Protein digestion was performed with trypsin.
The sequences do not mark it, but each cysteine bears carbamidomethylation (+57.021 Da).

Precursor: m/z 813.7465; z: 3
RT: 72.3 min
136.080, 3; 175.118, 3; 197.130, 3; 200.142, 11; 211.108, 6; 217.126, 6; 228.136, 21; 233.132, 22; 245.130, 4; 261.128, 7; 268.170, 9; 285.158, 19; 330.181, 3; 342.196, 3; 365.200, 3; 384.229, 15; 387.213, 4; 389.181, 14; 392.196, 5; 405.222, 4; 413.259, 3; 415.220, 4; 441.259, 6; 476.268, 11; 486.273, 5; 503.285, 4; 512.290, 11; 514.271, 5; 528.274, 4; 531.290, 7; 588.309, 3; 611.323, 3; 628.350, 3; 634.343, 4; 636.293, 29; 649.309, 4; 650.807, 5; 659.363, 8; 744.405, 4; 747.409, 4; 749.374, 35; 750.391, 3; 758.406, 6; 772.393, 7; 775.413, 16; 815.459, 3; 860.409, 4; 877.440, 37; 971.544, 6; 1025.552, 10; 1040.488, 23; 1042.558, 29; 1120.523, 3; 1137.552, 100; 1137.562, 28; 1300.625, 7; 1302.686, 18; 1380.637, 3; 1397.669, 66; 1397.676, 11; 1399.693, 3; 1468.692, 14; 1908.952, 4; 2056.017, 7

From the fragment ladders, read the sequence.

Charge 3+ and m/z 813.7465 put the neutral mass of the precursor at 2438.218 Da.

y fragments, read from the C-terminus, starting with one water and one proton (19.018):
y1 175.118: +156.100 = R
y3 405.222: +230.104 = a gap that fits E + T, or M + V (order open)
y4 476.268: +71.046 = A
y5 636.293: +160.025 = C(+57.02)
y6 749.374: +113.081 = L/I
y7 877.440: +128.066 = Q
y8 1040.488: +163.048 = Y
y9 1137.552: +97.064 = P
y10 1300.625: +163.073 = Y
y11 1397.669: +97.044 = P
y12 1468.692: +71.023 = A
y? 1908.952: +440.260 = residues left unassigned
y? 2056.017: +147.065 = F
Going from the last y ion to the whole peptide (MH+): 383.21 = residues left unassigned

The b-ion series, read from the N-terminus, with a start of 1.007 (one proton):
b2 228.136: +227.129 = a gap that fits A + R, or L/I + N, or Q + V (order open)
b3 285.158: +57.022 = G
b4 384.229: +99.071 = V
b5 531.290: +147.061 = F
b6 628.350: +97.060 = P
b7 775.413: +147.063 = F
b9 971.544: +196.131 = a gap that fits P + V (order open)
b? 1302.686: +331.142 = residues left unassigned

Together the steps give [227.129 Da]GVFPF[196.131 Da]APYPYQLCA[230.104 Da]R, with each open stretch written as its mass. L = Leu or Ile.

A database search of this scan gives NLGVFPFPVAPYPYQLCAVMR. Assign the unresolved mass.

- NL: calculated 227.127, observed 227.129
- PV: calculated 196.121, observed 196.131
- VM: calculated 230.109, observed 230.104
The whole peptide comes to 2438.228 Da, against 2438.218 measured.

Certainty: confident, 99%
Peak annotations:
175.118	y1
197.130	int. PV
200.142	a2
211.108	b2-NH3
228.136	b2
233.132	int. PY-CO
245.130	int. FP
261.128	int. PY
285.158	b3
384.229	b4
387.213	y3-H2O
389.181	int. PYQ
392.196	int. FPF
405.222	y3
476.268	y4
512.290	int. PFPVA
514.271	b5-NH3
528.274	int. PVAPY
531.290	b5
611.323	b6-NH3
628.350	b6
636.293	y5
650.807	y10++
747.409	a7
749.374	y6
758.406	b7-NH3
775.413	b7
860.409	y7-NH3
877.440	y7
971.544	b9
1025.552	b10-NH3
1040.488	y8
1042.558	b10
1120.523	y9-NH3
1137.552	y9
1300.625	y10
1302.686	b12
1380.637	y11-NH3
1397.669	y11
1399.693	b13
1468.692	y12
1908.952	y16
2056.017	y17